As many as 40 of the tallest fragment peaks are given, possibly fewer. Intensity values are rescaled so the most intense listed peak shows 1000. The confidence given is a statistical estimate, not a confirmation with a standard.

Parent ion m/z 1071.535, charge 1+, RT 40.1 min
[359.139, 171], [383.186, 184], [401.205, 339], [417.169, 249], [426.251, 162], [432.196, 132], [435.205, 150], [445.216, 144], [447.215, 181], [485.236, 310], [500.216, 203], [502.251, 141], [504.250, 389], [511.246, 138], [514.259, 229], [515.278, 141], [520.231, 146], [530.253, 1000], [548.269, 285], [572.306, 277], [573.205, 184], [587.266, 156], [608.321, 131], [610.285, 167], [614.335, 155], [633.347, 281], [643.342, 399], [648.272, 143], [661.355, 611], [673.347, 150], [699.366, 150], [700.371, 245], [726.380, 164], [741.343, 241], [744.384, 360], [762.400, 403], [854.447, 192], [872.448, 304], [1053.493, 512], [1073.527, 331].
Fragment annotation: {"b4": 447.215, "b5 +T": 548.269, "b6 +L": 661.355, "b7 +T": 762.400, "b5-H2O": 530.253, "b6-H2O": 643.342, "b7-H2O": 744.384, "b8-H2O": 872.448, "precursor-H2O": 1053.493, "int. DATL": 401.205}
Candidates, best first:
  LFDATLTQY: 99%
Modified residues: none | Molecular formula: C50H74N10O16 | Calculated monoisotopic mass: 1070.5284 Da | Cleavages seen: 4 of 8 | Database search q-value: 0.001 | From protein: Tetratricopeptide repeat protein 38 (TTC38, Q5R3I4) | Measured neutral mass: 1070.528 Da | Order not shown by the fragments: L1-A4, Q8-Y9

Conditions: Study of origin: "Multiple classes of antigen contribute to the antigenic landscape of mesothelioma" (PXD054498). The sample was sourced from Homo sapiens. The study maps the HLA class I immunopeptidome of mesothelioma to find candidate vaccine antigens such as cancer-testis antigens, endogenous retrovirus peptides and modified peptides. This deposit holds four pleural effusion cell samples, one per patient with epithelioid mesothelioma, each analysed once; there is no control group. Conditions of this sample: material: pleural effusion cells; clinical group: epithelioid malignant pleural mesothelioma; extract: HLA class I peptides (W6/32 immunoprecipitation). The peptides went into the measurement without being digested by a protease. The instrument in this experiment was Bruker Daltonics timsTOF series.